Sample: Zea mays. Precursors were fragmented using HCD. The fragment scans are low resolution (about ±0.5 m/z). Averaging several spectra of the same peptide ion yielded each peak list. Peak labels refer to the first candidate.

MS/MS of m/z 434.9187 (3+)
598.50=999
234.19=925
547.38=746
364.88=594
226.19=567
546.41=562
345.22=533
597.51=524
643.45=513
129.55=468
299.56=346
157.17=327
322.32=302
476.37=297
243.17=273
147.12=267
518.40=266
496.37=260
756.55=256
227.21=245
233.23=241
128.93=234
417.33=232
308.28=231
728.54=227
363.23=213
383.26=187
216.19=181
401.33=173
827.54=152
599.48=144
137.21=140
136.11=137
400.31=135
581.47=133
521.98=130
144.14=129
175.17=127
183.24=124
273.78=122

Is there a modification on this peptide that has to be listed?
The answer is no.

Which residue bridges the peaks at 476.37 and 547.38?
Observed difference: 71.01. Matching residue: alanine (A). Residue mass: 71.04.

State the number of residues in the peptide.
It has 11 residues.

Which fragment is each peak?
| m/z | ion |
|---|---|
| 147.12 | y1 +K |
| 234.19 | y2 +S |
| 363.23 | y3 +E |
| 476.37 | y4 +L |
| 547.38 | y5 +A |
| 521.98 | y9²⁺ |
| 417.33 | b3 +FLR |
| 546.41 | b4 +E |
| 273.78 | b4²⁺ |
| 643.45 | b5 +P |
| 322.32 | b5²⁺ |
| 756.55 | b6 +L |
| 827.54 | b7 +A |
| 216.19 | y2-H2O |
| 345.22 | y3-H2O |
| 243.17 | b2-H2O |
| 400.31 | b3-NH3 |
| 233.23 | a2 |
| 518.40 | a4 |

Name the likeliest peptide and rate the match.
FLREPLALESK, 99%